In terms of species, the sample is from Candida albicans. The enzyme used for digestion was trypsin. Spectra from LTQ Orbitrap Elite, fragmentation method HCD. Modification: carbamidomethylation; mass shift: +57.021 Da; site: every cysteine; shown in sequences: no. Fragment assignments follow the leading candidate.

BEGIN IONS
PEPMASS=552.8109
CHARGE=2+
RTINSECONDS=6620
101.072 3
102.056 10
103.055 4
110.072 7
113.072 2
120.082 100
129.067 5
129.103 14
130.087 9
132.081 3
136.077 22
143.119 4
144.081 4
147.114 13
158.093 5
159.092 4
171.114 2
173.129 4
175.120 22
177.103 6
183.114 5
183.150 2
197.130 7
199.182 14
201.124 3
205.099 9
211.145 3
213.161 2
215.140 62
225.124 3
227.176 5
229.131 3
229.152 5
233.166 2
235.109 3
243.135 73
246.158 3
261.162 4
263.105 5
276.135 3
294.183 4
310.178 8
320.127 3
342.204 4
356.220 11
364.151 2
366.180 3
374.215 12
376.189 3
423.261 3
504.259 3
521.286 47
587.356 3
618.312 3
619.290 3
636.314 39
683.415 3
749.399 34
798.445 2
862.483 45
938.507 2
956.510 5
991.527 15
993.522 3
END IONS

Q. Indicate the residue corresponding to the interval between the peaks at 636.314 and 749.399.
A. Here the gap is 113.085, a match for leucine or isoleucine (L/I) with its residue mass of 113.084.

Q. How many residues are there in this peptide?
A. Its length is 10 residues.

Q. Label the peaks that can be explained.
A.
- 101.072: GA-CO internal
- 102.056: imm. E
- 120.082: imm. F
- 129.067: GA internal
- 158.093: y1-NH3
- 175.120: y1
- 177.103: FG-CO internal
- 199.182: LL-CO internal
- 205.099: FG internal
- 215.140: a2
- 225.124: b2-H2O
- 227.176: LL internal
- 229.131: y2-NH3
- 235.109: DF-CO internal
- 243.135: b2
- 246.158: y2
- 263.105: DF internal
- 276.135: FGA internal
- 320.127: DFG internal
- 342.204: LLD internal
- 356.220: b3
- 374.215: y4
- 376.189: LDF internal
- 504.259: y5-NH3
- 521.286: y5
- 619.290: y6-NH3
- 636.314: y6
- 749.399: y7
- 862.483: y8
- 991.527: y9

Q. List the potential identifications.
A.
1. IELLDFGAAR - secure

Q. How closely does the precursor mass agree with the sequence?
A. Referenced to the computed m/z of 552.8060, the error is +8.8 ppm.

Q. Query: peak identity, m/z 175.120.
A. mz=175.120; ion=y1; description=the last residue (R), charge 1+

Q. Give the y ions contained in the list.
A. y1, y2, y4, y5, y6, y7, y8 and y9.